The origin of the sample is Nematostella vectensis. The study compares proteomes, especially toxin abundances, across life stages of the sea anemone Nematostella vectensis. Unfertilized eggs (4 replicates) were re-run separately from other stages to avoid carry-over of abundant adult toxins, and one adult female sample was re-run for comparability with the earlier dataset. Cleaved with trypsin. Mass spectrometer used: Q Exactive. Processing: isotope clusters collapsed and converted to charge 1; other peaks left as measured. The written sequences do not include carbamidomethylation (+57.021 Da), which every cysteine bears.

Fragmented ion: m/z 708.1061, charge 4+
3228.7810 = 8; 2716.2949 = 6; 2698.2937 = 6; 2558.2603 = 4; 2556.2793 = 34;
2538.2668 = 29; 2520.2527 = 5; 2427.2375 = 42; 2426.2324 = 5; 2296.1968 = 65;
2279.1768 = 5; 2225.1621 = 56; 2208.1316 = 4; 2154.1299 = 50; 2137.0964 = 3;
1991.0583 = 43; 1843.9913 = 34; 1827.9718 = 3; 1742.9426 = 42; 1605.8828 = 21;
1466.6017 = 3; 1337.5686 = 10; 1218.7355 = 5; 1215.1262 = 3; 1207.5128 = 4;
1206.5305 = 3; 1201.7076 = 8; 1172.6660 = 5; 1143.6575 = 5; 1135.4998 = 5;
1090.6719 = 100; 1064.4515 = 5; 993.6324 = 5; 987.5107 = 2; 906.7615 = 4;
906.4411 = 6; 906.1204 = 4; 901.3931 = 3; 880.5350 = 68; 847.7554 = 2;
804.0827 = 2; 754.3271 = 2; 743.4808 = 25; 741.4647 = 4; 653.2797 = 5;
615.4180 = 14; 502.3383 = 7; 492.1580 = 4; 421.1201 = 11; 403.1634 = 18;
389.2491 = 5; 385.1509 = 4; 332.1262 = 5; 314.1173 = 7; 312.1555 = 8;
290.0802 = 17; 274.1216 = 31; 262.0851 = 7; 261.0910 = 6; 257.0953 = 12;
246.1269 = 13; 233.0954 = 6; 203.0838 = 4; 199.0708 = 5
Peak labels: 389.2491 = y(3), 502.3383 = y(4), 615.4180 = y(5), 743.4808 = y(6), 880.5350 = y(7), 1090.6719 = y(9), 1218.7355 = y(10), 1605.8828 = y(13), 1742.9426 = y(14), 1843.9913 = y(15), 1991.0583 = y(16), 2154.1299 = y(17), 2225.1621 = y(18), 2296.1968 = y(19), 2427.2375 = y(20), 2556.2793 = y(21), 2716.2949 = y(22), 274.1216 = b(2), 403.1634 = b(3), 1201.7076 = y(10)-NH3, 987.5107 = y(16)-NH3++, 2137.0964 = y(17)-NH3, 2208.1316 = y(18)-NH3, 2279.1768 = y(19)-NH3, 2538.2668 = y(21)-H2O, 2698.2937 = y(22)-H2O, 385.1509 = b(3)-H2O, 246.1269 = a(2), 203.0838 = MA internal, 233.0954 = EM-CO internal, 261.0910 = EM internal, 262.0851 = CE-CO internal, 290.0802 = CE internal, 314.1173 = EMA-H2O internal, 332.1262 = EMA internal, 421.1201 = CEM internal, 492.1580 = CEMA internal
First choice: LCEMAAYFTHCNLQPIHQILTLR
ID confidence: very strong, 99%
Mods: only the fixed ones | Elemental formula: C125H197N35O34S3 | Monoisotopic mass: 2828.3924 Da | Mass error: +1.0 ppm | Bond coverage: 17 of 22 | Protein's organism: Nematostella vectensis